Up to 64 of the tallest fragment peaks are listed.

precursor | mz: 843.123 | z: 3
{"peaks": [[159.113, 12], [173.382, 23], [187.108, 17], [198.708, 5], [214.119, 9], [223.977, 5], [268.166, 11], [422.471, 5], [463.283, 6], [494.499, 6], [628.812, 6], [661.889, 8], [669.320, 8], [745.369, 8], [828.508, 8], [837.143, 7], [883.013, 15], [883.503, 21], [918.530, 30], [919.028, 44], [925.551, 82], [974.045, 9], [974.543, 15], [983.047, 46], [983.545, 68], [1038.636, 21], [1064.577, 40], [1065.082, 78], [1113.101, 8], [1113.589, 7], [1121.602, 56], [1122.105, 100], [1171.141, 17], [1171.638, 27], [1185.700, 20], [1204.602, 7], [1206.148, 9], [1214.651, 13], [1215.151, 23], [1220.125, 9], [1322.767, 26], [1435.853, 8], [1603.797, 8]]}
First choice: VSVNYEASELIHFLPAALGLLDR - confident
PTMs: none
Molecular formula: C116H183N29O34
Explained intensity: 88%
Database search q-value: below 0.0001
Protein: Ribosomal RNA small subunit methyltransferase H (rsmH, A0A0D8FU39)
Precursor neutral mass: 2526.347 Da
Fragment assignments: 828.508 (y8), 925.551 (y9), 463.283 (y9^2), 1038.636 (y10), 1185.700 (y11), 1322.767 (y12), 661.889 (y12^2), 1435.853 (y13), 883.013 (y16^2), 918.530 (y17^2), 983.047 (y18^2), 1064.577 (y19^2), 1121.602 (y20^2), 1171.141 (y21^2), 1214.651 (y22^2), 187.108 (b2), 745.369 (b13^2), 974.045 (y18-H2O^2), 974.543 (y18-NH3^2), 1113.101 (y20-NH3^2), 1206.148 (y22-NH3^2), 268.166 (b3-H2O), 159.113 (a2), 214.119 (int. VN), 919.028 (y17^2 isotope), 983.545 (y18^2 isotope), 1065.082 (y19^2 isotope), 1122.105 (y20^2 isotope), 1171.638 (y21^2 isotope), 1215.151 (y22^2 isotope)

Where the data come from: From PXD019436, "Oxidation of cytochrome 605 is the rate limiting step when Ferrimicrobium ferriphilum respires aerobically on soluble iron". The analysed material came from Ferrimicrobium acidiphilum DSM 19497. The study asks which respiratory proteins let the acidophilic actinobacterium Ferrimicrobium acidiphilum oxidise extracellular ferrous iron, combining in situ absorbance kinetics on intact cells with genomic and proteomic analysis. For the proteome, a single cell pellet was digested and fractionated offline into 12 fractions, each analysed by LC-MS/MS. Experimental condition: strain: DSM 19497; material: cells. The protein sample was treated with trypsin for digestion. Instrument: Orbitrap Fusion; fragmentation: HCD.